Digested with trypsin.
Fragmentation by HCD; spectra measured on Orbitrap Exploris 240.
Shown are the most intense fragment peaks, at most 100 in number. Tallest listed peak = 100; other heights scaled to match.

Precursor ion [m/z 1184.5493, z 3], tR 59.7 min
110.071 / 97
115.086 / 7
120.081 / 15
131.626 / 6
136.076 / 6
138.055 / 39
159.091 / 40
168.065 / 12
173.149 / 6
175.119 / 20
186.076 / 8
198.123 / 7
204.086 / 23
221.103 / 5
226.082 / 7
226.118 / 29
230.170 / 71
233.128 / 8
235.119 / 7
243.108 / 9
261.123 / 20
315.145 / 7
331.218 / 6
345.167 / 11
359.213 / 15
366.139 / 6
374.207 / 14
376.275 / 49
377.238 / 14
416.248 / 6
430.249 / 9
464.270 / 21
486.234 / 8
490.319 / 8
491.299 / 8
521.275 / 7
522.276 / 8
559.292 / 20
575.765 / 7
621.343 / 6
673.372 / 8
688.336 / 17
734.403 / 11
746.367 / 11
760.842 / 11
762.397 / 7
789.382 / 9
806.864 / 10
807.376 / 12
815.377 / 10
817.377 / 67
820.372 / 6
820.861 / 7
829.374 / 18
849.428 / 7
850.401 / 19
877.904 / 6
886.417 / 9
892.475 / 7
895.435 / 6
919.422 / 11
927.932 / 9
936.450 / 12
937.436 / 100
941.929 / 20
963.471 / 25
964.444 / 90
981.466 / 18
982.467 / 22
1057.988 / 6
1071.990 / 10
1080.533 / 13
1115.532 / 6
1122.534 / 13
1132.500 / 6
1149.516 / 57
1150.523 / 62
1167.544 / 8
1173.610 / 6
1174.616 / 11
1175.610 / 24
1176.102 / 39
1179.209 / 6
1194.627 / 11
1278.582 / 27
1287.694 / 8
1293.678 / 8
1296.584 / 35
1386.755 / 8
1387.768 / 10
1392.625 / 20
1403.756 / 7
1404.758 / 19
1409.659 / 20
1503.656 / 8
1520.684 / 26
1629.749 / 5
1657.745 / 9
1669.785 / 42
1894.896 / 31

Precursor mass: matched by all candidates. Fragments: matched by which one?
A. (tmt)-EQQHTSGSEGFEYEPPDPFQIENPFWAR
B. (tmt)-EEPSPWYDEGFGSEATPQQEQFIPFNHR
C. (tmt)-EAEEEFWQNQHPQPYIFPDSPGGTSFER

The peptide is (tmt)-EAEEEFWQNQHPQPYIFPDSPGGTSFER (C). Matched b and y fragment ions: 2 for A, 2 for B and 24 for C.

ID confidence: 0.99
Peak annotations: y9+ 937.436; H immonium 110.071; b6+ 964.444; whole tag 230.170; b5+ 817.377; b7+ 1150.523; y11+ 1149.516; y15+ 1669.785; W immonium 159.091; y12+ 1296.584; y17+ 1894.896; y3++ 226.118; b8+ 1278.582; b10+ 1520.684; b3+ 559.292; y13+ 1409.659; b9+ 1392.625; y4-NH3++ 261.123; b13++ 941.929; y1+ 175.119; y8+ 850.401; b11++ 829.374; b4+ 688.336; b1+ 359.213; F immonium 120.081; int PYI 374.207; a7+ 1122.534; a6+ 936.450; y9-H2O+ 919.422; b15++ 1071.990; b11+ 1657.745; a5+ 789.382; b2+ 430.249; int QN 243.108; int PQPY 486.234; b10-NH3+ 1503.656; int WQ 315.145; b11-NH3++ 820.861; int HP 235.119; int PYIF 521.275; b11-H2O++ 820.372; a1+ 331.218; b12++ 877.904; Y immonium 136.076; a11+ 1629.749